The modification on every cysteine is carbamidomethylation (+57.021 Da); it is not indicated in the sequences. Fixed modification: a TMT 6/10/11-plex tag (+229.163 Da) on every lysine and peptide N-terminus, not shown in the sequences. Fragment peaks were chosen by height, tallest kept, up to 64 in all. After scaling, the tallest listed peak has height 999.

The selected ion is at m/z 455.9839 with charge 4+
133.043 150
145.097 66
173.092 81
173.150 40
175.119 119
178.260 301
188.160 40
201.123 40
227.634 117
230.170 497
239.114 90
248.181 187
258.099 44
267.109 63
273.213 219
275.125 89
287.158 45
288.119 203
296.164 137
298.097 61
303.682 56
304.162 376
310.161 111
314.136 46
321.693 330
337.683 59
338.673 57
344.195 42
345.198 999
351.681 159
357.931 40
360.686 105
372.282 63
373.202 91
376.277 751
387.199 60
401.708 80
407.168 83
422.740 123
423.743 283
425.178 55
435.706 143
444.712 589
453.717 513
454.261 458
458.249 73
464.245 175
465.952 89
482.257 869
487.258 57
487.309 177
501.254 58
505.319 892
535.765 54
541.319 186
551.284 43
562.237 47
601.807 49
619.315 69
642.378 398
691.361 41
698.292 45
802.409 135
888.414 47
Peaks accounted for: 376.277 [y(1)]; 505.319 [y(2)]; 642.378 [y(3)]; 321.693 [y(3)++]; 802.409 [y(4)]; 401.708 [y(4)++]; 458.249 [y(5)++]; 551.284 [y(7)++]; 601.807 [y(8)++]; 345.198 [b(1)]; 482.257 [b(2)]; 619.315 [b(3)]; 310.161 [b(3)++]; 360.686 [b(4)++]; 453.717 [b(6)++]; 487.309 [y(2)-H2O]; 464.245 [b(2)-H2O]; 351.681 [b(4)-H2O++]; 387.199 [b(5)-H2O++]; 888.414 [b(6)-H2O]; 444.712 [b(6)-H2O++]; 501.254 [b(7)-H2O++]; 454.261 [a(2)]; 145.097 [int(TA-CO)]; 173.092 [int(TA)]; 239.114 [int(HT)]; 267.109 [int(HE)]; 275.125 [int(HH)]; 288.119 [int(TAD)]; 298.097 [int(CH)]; 425.178 [int(HTAD)]; 133.043 [imm. C(cam)]; 230.170 [tag ion]
Top candidate: DHHTADLCHEK (prob. 99%)
Calculated monoisotopic mass: 1819.9041 Da; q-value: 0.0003; Protein: Protein-glutamine gamma-glutamyltransferase 2 (Tgm2, G3GXZ0); Position in protein: 20-30; Protein's organism: Cricetulus griseus; Observed mass: 1819.906 Da; Residues the ladder does not order: A5-D6

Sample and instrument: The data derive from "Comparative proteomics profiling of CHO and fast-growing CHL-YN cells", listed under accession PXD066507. This one is from Cricetulus griseus. Sample conditions: tmt channels: CHO-K1-IgG cells, CHL-YN-IgG cells, lung tissue (triplicates); fraction: 23. Digestion enzyme: trypsin. Acquisition details: instrument Orbitrap Fusion Lumos, fragmentation HCD.